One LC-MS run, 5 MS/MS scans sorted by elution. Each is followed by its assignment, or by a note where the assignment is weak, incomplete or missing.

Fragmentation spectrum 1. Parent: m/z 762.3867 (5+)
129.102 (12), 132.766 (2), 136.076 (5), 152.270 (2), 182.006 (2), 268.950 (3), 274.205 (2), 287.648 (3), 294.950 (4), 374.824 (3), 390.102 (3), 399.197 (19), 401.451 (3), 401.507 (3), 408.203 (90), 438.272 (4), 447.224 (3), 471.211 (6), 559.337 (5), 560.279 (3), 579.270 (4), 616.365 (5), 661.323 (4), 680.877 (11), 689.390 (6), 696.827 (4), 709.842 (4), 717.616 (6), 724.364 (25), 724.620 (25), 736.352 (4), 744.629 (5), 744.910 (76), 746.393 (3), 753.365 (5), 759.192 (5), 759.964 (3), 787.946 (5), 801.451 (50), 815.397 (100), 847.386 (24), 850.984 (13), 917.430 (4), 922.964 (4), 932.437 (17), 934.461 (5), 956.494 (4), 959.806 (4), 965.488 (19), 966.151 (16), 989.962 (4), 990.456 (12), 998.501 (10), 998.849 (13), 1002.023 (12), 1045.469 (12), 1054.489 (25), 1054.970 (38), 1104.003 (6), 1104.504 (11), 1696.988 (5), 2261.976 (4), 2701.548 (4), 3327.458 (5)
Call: KLVGIVQHIEGGEQIVEDGIGM[+15.9949]AHTEHVPGTAENAR (highly likely)
Formula: C162H263N49O55S | Precursor error: -1.0 ppm | Share of listed intensity explained: 64% | Bond coverage: 15 of 35 | Taxon: Homo sapiens
Interpreted peaks: 560.28: y5, 661.32: y6, 815.40: y8, 408.20: y8++, 709.84: y13++, 847.39: y16++, 932.44: y18++, 989.96: y19++, 1054.49: y20++, 1104.00: y21++, 736.35: y21+++, 438.27: b8++, 559.34: b10++, 616.37: b12++, 680.88: b13++, 744.91: b14++, 801.45: b15++, 850.98: b16++, 965.49: b27+++, 998.50: b28+++, 399.20: y8-H2O++, 1045.47: y20-H2O++, 1104.50: y21++ M+1

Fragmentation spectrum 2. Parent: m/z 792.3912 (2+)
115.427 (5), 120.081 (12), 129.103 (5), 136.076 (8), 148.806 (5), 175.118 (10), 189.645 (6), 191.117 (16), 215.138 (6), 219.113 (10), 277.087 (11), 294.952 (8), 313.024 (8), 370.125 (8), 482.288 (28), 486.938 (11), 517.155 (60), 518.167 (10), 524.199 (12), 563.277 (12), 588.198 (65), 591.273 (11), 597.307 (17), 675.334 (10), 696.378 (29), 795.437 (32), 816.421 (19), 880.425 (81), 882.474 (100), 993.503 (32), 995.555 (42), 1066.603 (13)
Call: QEEMALSVVDAHVR (almost certain)
Formula: C66H110N20O23S | Precursor error: -6.0 ppm | Share of listed intensity explained: 40% | Bond coverage: 8 of 13 | Taxon: Homo sapiens
Interpreted peaks: 175.12: y1, 482.29: y4, 597.31: y5, 696.38: y6, 795.44: y7, 882.47: y8, 995.56: y9, 1066.60: y10, 370.13: b3-NH3

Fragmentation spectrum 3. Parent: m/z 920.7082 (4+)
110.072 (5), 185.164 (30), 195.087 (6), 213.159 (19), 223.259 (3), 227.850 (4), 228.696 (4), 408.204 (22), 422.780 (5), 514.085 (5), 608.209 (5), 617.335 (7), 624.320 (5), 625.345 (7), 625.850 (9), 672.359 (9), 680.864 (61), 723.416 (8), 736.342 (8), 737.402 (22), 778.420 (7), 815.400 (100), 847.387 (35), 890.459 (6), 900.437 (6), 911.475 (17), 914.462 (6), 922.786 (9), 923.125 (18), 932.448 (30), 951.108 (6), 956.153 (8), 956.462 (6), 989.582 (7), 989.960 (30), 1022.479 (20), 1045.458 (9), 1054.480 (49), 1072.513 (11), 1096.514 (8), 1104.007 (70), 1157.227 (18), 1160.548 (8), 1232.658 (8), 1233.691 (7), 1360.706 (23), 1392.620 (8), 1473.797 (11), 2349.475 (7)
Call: LVGIVQHIEGGEQIVEDGIGM[+15.9949]AHTEHVPGTAENAR (highly likely)
Formula: C156H251N47O54S | Precursor error: -0.6 ppm | Share of listed intensity explained: 77% | Bond coverage: 11 of 34 | Taxon: Homo sapiens
Interpreted peaks: 815.40: y8, 408.20: y8++, 914.46: y9, 847.39: y16++, 932.45: y18++, 989.96: y19++, 1054.48: y20++, 1104.01: y21++, 736.34: y21+++, 1160.55: y22++, 213.16: b2, 989.58: b9, 1232.66: b12, 1360.71: b13, 680.86: b13++, 1473.80: b14, 737.40: b14++, 922.79: b26+++, 900.44: y18-CH4SO++, 1022.48: y20-CH4SO++, 1045.46: y20-H2O++, 778.42: b15-NH3++, 185.16: a2, 110.07: Imm-H, 923.13: b26+++ M+1

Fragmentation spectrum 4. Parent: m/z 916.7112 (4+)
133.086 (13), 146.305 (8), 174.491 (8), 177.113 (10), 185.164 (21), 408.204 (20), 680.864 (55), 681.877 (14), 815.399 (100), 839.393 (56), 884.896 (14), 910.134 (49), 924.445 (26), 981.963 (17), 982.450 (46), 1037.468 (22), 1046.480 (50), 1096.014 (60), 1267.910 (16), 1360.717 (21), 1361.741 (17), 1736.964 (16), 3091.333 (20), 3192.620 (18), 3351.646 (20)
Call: LVGIVQHIEGGEQIVEDGIGMAHTEHVPGTAENAR (about even)
Interpreted peaks: 815.40: y8, 408.20: y8++, 839.39: y16++, 924.45: y18++, 981.96: y19++, 1046.48: y20++, 1096.01: y21++, 1360.72: b13, 680.86: b13++, 1037.47: y20-H2O++, 185.16: a2

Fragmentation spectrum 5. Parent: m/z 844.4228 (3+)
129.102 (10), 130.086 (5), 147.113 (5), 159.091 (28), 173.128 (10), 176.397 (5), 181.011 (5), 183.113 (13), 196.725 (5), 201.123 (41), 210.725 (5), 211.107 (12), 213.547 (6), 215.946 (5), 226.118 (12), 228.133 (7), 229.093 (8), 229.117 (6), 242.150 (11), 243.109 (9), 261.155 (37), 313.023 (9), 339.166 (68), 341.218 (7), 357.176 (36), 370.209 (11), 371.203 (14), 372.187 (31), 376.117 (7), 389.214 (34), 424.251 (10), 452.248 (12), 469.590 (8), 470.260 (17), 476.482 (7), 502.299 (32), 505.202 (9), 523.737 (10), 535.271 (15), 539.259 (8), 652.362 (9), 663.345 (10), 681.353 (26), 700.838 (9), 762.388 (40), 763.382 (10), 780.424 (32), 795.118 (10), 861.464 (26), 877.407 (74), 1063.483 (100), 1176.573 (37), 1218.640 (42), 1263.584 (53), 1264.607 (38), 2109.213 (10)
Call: EVQLQTVINNQSLWDEMLQNK via the M+1 peak (more likely than not); else EVQLQTVIN[+0.9840]NQSLWDEMLQNK (less likely)
Taxon: Homo sapiens
Interpreted peaks (top candidate): 147.11: y1, 261.16: y2, 389.21: y3, 502.30: y4, 762.39: y6, 877.41: y7, 1063.48: y8, 1176.57: y9, 1263.58: y10, 229.12: b2, 357.18: b3, 470.26: b4, 129.10: y1-H2O, 130.09: y1-NH3, 371.20: y3-H2O, 372.19: y3-NH3, 523.74: y8-NH3++, 211.11: b2-H2O, 339.17: b3-H2O, 452.25: b4-H2O, 681.35: b6-H2O, 780.42: b7-H2O, 201.12: a2, 228.13: VQ internal, 229.09: NN internal, 242.15: QL internal, 243.11: NQ internal, 341.22: VQL internal, 370.21: QLQ internal, 376.12: DEM internal, 159.09: Imm-W

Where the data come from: The material is from Homo sapiens. Proteolysis was carried out with trypsin. Fragmentation technique: HCD.